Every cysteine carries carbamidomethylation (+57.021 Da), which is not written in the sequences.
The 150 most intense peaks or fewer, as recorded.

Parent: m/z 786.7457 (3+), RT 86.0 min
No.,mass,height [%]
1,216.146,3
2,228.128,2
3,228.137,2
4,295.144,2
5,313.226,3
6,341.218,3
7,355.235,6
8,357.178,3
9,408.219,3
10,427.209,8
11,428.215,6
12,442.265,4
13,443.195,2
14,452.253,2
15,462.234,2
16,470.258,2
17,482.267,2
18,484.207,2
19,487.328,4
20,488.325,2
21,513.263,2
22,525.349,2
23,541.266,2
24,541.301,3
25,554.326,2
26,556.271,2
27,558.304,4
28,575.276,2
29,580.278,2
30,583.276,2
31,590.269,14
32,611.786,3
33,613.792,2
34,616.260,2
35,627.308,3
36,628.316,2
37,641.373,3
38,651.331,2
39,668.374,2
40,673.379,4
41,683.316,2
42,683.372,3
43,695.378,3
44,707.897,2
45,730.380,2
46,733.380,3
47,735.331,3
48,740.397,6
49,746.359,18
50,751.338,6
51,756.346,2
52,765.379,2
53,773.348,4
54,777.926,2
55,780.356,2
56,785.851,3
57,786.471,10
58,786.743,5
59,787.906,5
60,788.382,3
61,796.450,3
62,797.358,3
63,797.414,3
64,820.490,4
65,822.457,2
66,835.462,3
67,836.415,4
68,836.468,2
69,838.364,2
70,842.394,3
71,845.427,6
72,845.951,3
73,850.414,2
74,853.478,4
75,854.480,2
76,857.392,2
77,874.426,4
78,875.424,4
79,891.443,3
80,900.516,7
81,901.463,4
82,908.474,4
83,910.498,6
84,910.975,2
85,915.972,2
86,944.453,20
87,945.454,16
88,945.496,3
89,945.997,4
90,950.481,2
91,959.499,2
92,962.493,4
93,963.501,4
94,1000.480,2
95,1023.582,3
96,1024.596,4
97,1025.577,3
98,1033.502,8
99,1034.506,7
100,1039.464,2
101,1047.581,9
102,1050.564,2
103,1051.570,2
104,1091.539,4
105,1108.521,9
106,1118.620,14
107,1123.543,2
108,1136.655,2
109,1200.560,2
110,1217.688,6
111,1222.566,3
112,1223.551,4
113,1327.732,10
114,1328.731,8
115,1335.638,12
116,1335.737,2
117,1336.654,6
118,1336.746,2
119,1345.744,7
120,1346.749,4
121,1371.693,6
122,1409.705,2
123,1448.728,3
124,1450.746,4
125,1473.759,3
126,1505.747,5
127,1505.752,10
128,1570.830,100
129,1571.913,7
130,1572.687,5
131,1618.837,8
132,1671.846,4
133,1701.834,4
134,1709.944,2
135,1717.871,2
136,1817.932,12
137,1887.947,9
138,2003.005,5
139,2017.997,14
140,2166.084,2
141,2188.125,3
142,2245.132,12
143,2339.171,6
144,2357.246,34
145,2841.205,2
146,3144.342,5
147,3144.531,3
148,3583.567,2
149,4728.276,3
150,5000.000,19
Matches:
  IGGLEAQAIGILNYAQGVYHDR | high, 99%
PTMs: none
Precursor mass error: +1.0 ppm
Share of listed intensity explained: 27%
Bonds covered: 17 of 21
Precursor neutral mass: 2357.215 Da
Annotation: 427.209 is y3, 590.269 is y4, 746.359 is y6, 874.426 is y7, 1108.521 is y9, 1222.566 is y10, 611.786 is y10^2, 1335.638 is y11, 1448.728 is y12, 1505.752 is y13, 1618.837 is y14, 845.427 is y15^2, 1817.932 is y16, 2017.997 is y18, 2188.125 is y20, 2245.132 is y21, 228.137 is b3, 341.218 is b4, 470.258 is b5, 541.301 is b6, 740.397 is b8, 853.478 is b9, 910.498 is b10, 1023.582 is b11, 1136.655 is b12, 857.392 is y7-17, 1671.846 is y15-18, 452.253 is b5-18, 835.462 is b9-18, 2166.084 is b21-18, 313.226 is a4, 442.265 is a5, 786.743 is prec^3, 357.178 is int. GGLE, 462.234 is int. LNYA, 836.468 is b9-18+i, 854.480 is b9+i, 875.424 is y7+i
Likely co-fragmented peptide: IIQVAFNGLENILK (2+, m/z 786.47): 355.235 is b3, 487.328 is y4, 786.471 is y7, 900.516 is y8, 1047.581 is y9, 1118.620 is y10, 1217.688 is y11, 1345.744 is y12

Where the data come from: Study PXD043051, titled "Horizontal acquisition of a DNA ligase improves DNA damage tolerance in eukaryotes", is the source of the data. The sample was taken from Adineta vaga. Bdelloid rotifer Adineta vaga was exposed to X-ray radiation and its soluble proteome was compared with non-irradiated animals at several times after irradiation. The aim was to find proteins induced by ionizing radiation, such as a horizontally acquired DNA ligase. Sample conditions: material: whole animal soluble protein extract. The peptides come from proteins digested with trypsin. The measurements were made on timsTOF Pro.